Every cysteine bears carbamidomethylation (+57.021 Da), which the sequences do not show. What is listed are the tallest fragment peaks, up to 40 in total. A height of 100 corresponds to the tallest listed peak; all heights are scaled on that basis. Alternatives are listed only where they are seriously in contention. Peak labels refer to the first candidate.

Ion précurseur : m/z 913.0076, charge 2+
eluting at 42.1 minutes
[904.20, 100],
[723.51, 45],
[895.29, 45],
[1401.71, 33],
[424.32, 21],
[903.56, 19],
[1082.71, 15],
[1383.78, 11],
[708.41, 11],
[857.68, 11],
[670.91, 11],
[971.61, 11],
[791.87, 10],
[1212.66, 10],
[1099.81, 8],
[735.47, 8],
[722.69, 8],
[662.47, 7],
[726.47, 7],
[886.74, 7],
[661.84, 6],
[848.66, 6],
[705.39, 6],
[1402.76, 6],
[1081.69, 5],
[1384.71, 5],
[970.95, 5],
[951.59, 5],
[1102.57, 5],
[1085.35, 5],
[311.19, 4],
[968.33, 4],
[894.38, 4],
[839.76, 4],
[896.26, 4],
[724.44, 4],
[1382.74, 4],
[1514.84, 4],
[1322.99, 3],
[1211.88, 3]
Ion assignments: 311.19 (y3), 424.32 (y4), 723.51 (y7), 857.68 (y8), 971.61 (y9), 1099.81 (y10), 1212.66 (y11), 670.91 (y12(2+)), 735.47 (y13(2+)), 791.87 (y14(2+)), 848.66 (y15(2+)), 726.47 (b6), 968.33 (b8), 1102.57 (b9), 1401.71 (b12), 1514.84 (b13), 705.39 (y7-H2O), 1081.69 (y10-H2O), 1082.71 (y10-NH3), 1322.99 (y12-H2O), 708.41 (b6-H2O), 951.59 (b8-NH3), 1383.78 (b12-H2O), 904.20 (precursor-H2O(2+)), 724.44 (y7 iso1), 1402.76 (b12 iso1)
Candidate sequences: {"ELIEQLQNK(+6)PSDLGTK(+6)": "99%"}
Theoretical neutral mass: 1824.0032 Da | Precursor error: -1.4 ppm | From protein: Stress-induced-phosphoprotein 1 (Stip1, Q60864) | Protein positions: 154-169 | Species: Mus musculus | Measured neutral mass: 1824.001 Da | Order taken from the database: P10-D12, G14-K16

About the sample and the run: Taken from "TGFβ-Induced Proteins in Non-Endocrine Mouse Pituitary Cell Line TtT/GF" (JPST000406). The sample is from Mus musculus. Conditions of this sample: strain: TtT/GF; material: cultured cells; silac mix: vehicle (light) and SB431542 TGFβ receptor I inhibitor (heavy); fraction: fraction 4. Digest: trypsin. The mass spectrometer was LTQ Orbitrap. Expect fragment mass errors of up to 0.5 m/z.